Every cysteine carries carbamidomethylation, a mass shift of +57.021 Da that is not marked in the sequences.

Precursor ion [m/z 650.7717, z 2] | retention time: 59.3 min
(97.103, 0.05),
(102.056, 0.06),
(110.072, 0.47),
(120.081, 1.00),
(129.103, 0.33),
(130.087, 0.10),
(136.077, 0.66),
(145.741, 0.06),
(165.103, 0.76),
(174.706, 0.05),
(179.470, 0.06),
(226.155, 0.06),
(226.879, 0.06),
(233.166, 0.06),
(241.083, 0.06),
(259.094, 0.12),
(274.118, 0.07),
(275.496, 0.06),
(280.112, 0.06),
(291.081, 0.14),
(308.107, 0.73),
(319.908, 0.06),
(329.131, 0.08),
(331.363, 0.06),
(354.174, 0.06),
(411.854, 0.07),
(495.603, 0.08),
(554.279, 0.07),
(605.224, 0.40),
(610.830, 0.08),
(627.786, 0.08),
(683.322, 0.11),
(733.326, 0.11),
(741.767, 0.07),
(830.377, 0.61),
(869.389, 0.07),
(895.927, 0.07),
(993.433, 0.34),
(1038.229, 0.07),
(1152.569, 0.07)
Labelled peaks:
605.224,y5
733.326,y6 +K
830.377,y7 +P
993.433,y8 +Y
308.107,b2 +FC
259.094,y2-H2O
280.112,a2
226.155,int(PK)
329.131,int(PAC)
554.279,int(PKPAC)
683.322,int(PKPACE)
102.056,imm(E)
120.081,imm(F)
136.077,imm(Y)
Potential peptides: {"FCYPKPACEE": "90%"}
Modified residues: only the fixed ones; Mass error: +1.9 ppm; Explained intensity: 58%; Bonds covered: 4 of 9; Precursor neutral mass: 1299.529 Da; Residues the ladder does not order: F1-C2, P6-E10

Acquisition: Sample details: organism: Helicobacter pylori. The proteins had been digested by trypsin.